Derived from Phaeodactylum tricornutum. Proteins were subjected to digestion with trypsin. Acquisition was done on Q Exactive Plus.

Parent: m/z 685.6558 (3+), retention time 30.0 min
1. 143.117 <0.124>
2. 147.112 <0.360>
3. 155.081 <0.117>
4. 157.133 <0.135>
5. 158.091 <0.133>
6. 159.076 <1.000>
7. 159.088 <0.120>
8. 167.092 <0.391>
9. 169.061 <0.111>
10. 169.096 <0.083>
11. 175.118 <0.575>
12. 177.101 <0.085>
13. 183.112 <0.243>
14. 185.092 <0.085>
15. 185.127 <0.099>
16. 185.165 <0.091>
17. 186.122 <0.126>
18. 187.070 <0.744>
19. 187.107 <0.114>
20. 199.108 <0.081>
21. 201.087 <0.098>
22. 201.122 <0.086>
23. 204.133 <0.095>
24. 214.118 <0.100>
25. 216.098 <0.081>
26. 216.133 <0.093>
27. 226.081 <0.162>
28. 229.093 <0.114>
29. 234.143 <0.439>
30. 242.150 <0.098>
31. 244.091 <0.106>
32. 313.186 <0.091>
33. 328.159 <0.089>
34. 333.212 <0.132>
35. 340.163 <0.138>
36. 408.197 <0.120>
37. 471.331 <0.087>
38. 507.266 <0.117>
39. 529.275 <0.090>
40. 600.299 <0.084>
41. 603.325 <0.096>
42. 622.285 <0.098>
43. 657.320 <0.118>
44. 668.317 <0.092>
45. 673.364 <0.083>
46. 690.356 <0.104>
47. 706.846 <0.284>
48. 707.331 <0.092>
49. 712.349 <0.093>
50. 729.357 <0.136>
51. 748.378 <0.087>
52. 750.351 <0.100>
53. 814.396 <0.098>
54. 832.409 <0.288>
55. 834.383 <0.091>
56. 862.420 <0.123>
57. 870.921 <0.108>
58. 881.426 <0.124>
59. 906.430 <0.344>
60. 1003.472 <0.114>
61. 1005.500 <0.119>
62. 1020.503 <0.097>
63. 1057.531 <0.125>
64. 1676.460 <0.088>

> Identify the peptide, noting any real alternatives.
DAENNVVNH(+57.02)VGVQC(+57.02)EVSK
Estimated confidence: very likely
Alternative assignments: none in contention

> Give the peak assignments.
* 147.11 = y(1)
* 159.08 = a(2)
* 169.06 = b(2)-H2O
* 187.07 = b(2)
* 216.13 = y(2)-H2O
* 234.14 = y(2)
* 313.19 = int NVV
* 328.16 = int NNV
* 333.21 = y(3)
* 408.20 = int VNH(+57.02)
* 507.27 = int VVNH(+57.02)
* 600.30 = y(10)++
* 622.29 = y(5)
* 657.32 = y(11)++
* 706.85 = y(12)++
* 750.35 = y(6)
* 906.43 = y(8)
* 1005.50 = y(9)

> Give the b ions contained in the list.
b2.

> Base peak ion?
m/z 159.076 is a(2): the first 2 residues (DA), charge 1+, minus CO.